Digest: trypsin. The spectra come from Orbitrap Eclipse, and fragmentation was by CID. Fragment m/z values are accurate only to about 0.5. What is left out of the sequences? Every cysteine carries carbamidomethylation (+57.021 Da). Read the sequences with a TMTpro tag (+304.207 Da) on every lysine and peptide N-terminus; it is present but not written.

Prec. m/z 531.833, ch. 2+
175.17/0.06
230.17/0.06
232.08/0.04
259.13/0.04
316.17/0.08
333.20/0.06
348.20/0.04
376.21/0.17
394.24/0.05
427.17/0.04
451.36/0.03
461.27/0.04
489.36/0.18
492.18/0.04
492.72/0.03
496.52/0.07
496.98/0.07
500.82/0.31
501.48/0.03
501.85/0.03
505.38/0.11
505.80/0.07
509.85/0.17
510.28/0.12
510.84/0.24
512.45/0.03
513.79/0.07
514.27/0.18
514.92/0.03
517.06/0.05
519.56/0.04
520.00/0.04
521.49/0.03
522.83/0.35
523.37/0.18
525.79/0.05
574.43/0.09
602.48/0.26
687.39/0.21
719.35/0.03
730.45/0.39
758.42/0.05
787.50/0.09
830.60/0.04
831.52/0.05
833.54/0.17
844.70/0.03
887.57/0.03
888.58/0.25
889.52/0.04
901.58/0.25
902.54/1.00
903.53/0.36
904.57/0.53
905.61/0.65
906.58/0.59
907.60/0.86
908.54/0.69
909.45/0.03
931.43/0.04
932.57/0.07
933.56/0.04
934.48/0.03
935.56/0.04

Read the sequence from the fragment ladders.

With a charge of 2+, the precursor at m/z 531.833 amounts to 1061.651 Da as a neutral molecule.

Take water plus a proton (19.018) as the start and read the y series from the C-terminus:
y1 175.17: +156.15 = R
y3 333.20: +158.03 = a gap, perhaps A + S, or G + T
y(n) 687.39: +354.19 = a gap, left open
Last y ion to MH+: 375.27 = A with the terminal +304.21

Starting from a proton (1.007), the b series reads from the N-terminus:
b1 376.21: +375.20 = A with the terminal +304.21
b2 489.36: +113.15 = L/I
b3 602.48: +113.12 = L/I
b4 730.45: +127.97 = Q
b5 787.50: +57.05 = G
b6 888.58: +101.08 = T
How far from the last b ion to MH+ minus water? 156.07 = R

The spectrum is assigned to ALLQGTR, calculated mass 1061.652 Da. The mass differences alone cannot distinguish L from I.

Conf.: 0.99
Peak assignments: 175.17 y1; 259.13 y2-NH3; 316.17 y3-NH3; 333.20 y3; 348.20 a1; 376.21 b1; 489.36 b2; 522.83 precursor-H2O 2+; 574.43 a3 or y5; 602.48 b3; 687.39 y6; 730.45 b4; 787.50 b5; 888.58 b6; 889.52 b6 isotope